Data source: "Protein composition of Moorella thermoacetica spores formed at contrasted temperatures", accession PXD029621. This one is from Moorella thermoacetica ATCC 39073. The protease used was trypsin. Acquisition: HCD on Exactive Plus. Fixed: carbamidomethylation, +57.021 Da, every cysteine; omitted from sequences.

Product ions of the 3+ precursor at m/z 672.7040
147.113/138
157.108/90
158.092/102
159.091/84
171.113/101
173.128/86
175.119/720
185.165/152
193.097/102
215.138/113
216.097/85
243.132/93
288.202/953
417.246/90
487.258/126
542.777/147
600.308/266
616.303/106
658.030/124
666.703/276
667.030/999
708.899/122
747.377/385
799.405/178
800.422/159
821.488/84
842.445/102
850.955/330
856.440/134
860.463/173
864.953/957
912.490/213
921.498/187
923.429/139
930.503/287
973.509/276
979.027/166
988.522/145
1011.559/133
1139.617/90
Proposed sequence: RTNVEFIQVLNREELR (firm, 99%)
Elemental formula: C87H146N28O27
Precursor error: -0.5 ppm
Cleavages seen: 8 of 15
Observed mass: 2015.090 Da
Ions assigned: y1 = 175.119, y2 = 288.202, y3 = 417.246, y11++ = 708.899, y15++ = 930.503, b5 = 600.308, b6 = 747.377, b7 = 860.463, b8 = 988.522, b14++ = 864.953, b15++ = 921.498, y1-H2O = 157.108, y1-NH3 = 158.092, y6-NH3 = 799.405, y7-NH3 = 912.490, y8-NH3 = 1011.559, y9-NH3 = 1139.617, b7-H2O = 842.445, b14-NH3++ = 856.440, p-H2O+++ = 666.703, p-NH3+++ = 667.030, internal-EL-CO = 215.138, internal-TN = 216.097, internal-EL = 243.132